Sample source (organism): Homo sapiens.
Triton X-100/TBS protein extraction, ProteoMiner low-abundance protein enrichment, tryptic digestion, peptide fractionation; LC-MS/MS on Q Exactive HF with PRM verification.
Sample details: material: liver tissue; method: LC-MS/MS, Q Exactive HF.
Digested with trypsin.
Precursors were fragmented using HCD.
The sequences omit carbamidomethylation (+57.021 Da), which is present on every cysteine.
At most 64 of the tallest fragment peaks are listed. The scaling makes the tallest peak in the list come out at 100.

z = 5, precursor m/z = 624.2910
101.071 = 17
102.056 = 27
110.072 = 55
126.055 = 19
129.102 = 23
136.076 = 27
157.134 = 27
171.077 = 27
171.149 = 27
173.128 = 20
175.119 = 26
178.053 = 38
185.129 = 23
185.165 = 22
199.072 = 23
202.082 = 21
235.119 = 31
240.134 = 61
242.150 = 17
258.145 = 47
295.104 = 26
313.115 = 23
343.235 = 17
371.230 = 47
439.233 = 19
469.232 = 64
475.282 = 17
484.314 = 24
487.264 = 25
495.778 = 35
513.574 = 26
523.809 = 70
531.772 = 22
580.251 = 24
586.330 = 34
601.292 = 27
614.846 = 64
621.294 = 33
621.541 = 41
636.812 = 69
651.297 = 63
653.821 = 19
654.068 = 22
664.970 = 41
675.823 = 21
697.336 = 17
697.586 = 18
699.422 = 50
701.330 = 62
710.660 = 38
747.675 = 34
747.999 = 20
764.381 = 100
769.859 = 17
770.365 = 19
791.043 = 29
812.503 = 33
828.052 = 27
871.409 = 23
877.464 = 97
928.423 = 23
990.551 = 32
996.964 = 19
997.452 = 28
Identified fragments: 101.071 = imm Q; 102.056 = a1; 110.072 = imm H; 136.076 = imm Y; 175.119 = y1; 199.072 = b2-H2O; 313.115 = b3-H2O; 513.574 = y13(3+); 601.292 = y10(2+); 636.812 = y11(2+); 664.970 = y17(3+); 701.330 = y12(2+); 710.660 = y18(3+); 769.859 = y13(2+); 770.365 = y13(2+)+i; 791.043 = y20(3+); 871.409 = y22(3+); 928.423 = y16(2+); 996.964 = y17(2+)
Candidate: ESNSSLQLQHHDTTHEAATYGSMRPYR with an M+1 precursor
P(correct): 90%
Not ruled out: none
Calculated mass: 3115.4166 Da
Taxon: Homo sapiens
Observed mass: 3116.419 Da (M+1 peak)